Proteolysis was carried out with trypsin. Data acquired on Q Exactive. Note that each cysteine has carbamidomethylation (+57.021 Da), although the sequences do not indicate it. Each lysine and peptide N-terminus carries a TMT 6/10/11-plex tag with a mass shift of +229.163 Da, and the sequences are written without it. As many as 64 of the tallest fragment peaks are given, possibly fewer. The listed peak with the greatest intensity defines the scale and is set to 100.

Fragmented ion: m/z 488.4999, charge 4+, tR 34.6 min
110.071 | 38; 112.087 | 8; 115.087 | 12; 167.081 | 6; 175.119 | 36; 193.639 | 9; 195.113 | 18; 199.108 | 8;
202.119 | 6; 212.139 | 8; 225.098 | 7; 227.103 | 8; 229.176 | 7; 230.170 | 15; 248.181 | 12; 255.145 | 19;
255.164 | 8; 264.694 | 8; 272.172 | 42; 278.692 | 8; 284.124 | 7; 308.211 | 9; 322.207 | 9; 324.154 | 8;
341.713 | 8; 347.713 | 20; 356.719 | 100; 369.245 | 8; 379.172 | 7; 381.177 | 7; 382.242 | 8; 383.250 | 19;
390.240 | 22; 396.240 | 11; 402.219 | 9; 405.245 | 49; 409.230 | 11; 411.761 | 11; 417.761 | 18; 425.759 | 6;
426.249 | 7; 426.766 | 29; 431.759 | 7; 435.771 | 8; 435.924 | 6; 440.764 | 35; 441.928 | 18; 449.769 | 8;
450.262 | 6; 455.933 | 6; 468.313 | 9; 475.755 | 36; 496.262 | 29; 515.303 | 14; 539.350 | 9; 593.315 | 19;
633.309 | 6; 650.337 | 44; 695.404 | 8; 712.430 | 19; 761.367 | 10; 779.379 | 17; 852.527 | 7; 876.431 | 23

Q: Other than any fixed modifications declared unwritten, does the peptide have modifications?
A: Yes, record phosphorylation on S5.

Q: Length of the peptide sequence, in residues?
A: Its length is 16 residues.

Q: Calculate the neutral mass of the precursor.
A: A neutral mass of 1949.970 Da follows from (m/z − 1.00728) × 4.

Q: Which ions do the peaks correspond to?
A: y1 (175.119); y2 (272.172); y3 (409.230); y4 (496.262); y5 (593.315); y6 (650.337); y7 (779.379); y8 (876.431); b1^2 (193.639); b3^2 (278.692); b4^2 (322.207); y2-NH3 (255.145); y6-NH3 (633.309); y7-H2O (761.367); b2-NH3 (468.313); b3-NH3 (539.350); b5-H3PO4 (712.430); b5-H3PO4^2 (356.719); b6-H3PO4^2 (405.245); b7-H3PO4^2 (440.764); internal PP (195.113); internal PE-CO (199.108); internal SH (225.098); internal PE (227.103); internal PEG (284.124); internal PPE (324.154); internal GPSH (379.172); internal PPEG (381.177); Imm-H (110.071); Imm-R-NH3 (112.087); intact tag (230.170)

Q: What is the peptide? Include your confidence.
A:
* RVASS(ph)PAPPEGPSHPR	95%

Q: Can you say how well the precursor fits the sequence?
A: Computed m/z 488.4992, giving +1.5 ppm error.

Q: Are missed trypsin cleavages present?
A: 1 altogether: after R1.

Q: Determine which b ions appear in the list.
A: b1, b3 and b4.